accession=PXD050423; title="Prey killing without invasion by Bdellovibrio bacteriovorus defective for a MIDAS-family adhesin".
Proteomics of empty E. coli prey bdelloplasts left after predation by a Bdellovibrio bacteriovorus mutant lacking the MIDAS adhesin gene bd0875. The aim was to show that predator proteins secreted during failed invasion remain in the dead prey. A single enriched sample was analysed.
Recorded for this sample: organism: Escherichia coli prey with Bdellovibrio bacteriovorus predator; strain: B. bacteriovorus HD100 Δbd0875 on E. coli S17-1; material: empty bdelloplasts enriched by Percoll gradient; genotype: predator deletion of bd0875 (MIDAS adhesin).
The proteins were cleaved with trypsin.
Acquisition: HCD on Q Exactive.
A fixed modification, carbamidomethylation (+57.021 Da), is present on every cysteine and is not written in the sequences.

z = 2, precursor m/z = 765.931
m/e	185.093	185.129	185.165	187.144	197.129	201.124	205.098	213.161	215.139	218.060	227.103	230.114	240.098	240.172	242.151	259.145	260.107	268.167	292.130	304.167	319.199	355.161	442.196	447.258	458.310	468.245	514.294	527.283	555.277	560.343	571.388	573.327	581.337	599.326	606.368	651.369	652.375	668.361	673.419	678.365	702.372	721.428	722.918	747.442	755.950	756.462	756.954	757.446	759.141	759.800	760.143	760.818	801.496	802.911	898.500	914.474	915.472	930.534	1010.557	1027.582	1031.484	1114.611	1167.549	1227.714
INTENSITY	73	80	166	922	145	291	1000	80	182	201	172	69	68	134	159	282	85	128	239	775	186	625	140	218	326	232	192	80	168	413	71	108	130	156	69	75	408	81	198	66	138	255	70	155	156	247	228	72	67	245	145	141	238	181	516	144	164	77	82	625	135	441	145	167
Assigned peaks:
- 319.199: y3 +TAK
- 447.258: y4 +Q
- 560.343: y5 +L
- 673.419: y6 +I
- 930.534: y8 +EQ
- 1027.582: y9 +P
- 514.294: y9²⁺
- 1114.611: y10 +S
- 205.098: b2 +GF
- 304.167: b3 +V
- 201.124: y2-NH3
- 1010.557: y9-NH3
- 355.161: int PEQ
- 442.196: int SPEQ
- 468.245: int PEQI
Putative IDs:
#1 GFVISPEQILQTAK (high, 99%)
Chemical formula: C70H115N17O21; Calculated mass: 1529.8453 Da; Explained intensity: 39%; Measured neutral mass: 1529.847 Da; Cleavage: one end was not made by the enzyme; Residues the ladder does not order: G1-F2, E7-Q8, T12-K14